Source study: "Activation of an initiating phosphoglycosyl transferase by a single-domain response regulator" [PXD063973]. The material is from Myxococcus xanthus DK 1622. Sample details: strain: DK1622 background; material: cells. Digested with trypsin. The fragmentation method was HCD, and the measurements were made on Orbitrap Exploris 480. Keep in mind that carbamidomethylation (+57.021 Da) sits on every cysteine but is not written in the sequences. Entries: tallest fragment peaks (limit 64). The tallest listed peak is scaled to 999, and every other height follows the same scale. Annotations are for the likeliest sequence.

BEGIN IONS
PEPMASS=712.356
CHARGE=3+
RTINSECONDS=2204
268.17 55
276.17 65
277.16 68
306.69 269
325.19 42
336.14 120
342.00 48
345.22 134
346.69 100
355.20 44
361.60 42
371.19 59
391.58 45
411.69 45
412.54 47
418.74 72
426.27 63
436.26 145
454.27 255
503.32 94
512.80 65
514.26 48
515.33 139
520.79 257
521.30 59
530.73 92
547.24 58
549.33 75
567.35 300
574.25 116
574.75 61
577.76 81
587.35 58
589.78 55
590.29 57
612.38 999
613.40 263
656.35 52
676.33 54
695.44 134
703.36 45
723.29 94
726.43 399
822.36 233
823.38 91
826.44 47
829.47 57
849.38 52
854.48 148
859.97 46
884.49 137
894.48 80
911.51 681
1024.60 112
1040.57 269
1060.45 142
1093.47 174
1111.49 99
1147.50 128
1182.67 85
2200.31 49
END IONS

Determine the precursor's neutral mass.
Taking the proton mass 1.00728 off the m/z and then multiplying by 3 gives 2134.046 Da.

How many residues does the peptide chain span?
20 amino acid residues.

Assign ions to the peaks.
345.22 is y3+ +LGR, 515.33 is y5+ +GL, 612.38 is y6+ +P, 306.69 is y6++, 726.43 is y7+ +N, 854.48 is y8+ +Q, 911.51 is y9+ +G, 1024.60 is y10+ +I, 512.80 is y10++, 1182.67 is y12+ +GT, 336.14 is b3+ +FGM, 723.29 is b6+ +MQQ, 822.36 is b7+ +V, 1111.49 is b10+ +MGT, 355.20 is y7-NH3++, 894.48 is y9-NH3+, 826.44 is y16-NH3++, 1093.47 is b10-H2O+, 268.17 is int. PGL

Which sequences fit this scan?
FGMMQQVMGTIGQNPGLLGR
Confidence: 0.99